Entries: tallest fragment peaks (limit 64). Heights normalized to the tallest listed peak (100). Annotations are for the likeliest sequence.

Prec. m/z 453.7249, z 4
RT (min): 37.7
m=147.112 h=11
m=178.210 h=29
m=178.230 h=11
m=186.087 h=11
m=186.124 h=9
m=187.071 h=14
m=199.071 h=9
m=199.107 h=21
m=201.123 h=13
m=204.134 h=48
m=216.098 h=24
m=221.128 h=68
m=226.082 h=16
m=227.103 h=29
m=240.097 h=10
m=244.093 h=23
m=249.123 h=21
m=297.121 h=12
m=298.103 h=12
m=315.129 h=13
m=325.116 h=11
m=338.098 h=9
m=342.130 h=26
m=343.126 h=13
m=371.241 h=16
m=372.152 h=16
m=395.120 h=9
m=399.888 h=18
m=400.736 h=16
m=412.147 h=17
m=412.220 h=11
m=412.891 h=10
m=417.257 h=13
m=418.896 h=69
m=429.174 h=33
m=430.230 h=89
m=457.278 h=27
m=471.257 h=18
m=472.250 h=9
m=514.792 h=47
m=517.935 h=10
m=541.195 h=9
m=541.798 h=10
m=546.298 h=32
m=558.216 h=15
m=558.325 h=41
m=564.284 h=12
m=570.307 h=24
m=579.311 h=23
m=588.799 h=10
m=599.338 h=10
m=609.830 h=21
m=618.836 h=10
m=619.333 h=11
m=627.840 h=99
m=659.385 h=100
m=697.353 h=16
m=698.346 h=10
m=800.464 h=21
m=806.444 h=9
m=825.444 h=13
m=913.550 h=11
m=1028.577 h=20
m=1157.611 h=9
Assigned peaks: y1 = 147.11, y2 = 204.13, y4 = 430.23, y5 = 558.33, y6 = 800.46, y6++ = 400.74, y7 = 913.55, y7++ = 457.28, y8 = 1028.58, y8++ = 514.79, y9 = 1157.61, y9++ = 579.31, y10++ = 627.84, y10+++ = 418.90, b2 = 244.09, b3 = 372.15, b4 = 429.17, b5 = 558.22, y2-H2O = 186.12, y4-H2O = 412.22, y9-H2O++ = 570.31, y10-H2O++ = 618.84, b2-H2O = 226.08, b4-NH3 = 412.15, b5-NH3 = 541.20, a2 = 216.10, QG internal = 186.09, GE internal = 187.07, EP-CO internal = 199.11, EP internal = 227.10, EQG-H2O internal = 297.12, EQG internal = 315.13, PED internal = 342.13, K[+114.0429]K internal = 371.24, DLK[+114.0429] internal = 471.26, PEDLK[+114.0429] internal = 697.35, PEDLK[+114.0429]K internal = 825.44, y10-H2O++ iso1 = 619.33
Best match: NEQGEPEDLK[+114.0429]KPEGK [secure]
Modified residues: a diglycine remnant of ubiquitin on K10
Calculated monoisotopic mass: 1810.8697 Da
Precursor error: +0.4 ppm
Intensity explained: 66%
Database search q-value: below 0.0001
Protein: E3 ubiquitin-protein ligase RNF213 (RNF213, Q63HN8)
Protein positions: 331-345
Protein's organism: Homo sapiens
Order taken from the database: N1-E2, P12-E13

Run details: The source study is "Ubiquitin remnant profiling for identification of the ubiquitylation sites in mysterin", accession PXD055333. Material from Homo sapiens was analysed. The sample: strain: HEK293T; material: cells; genotype: mysterin RZ finger mutant (H4509A) overexpression; extract: K-ε-GG ubiquitin remnant peptide enrichment. The protein sample was treated with trypsin for digestion. Recorded with HCD fragmentation (instrument: Orbitrap Fusion Lumos).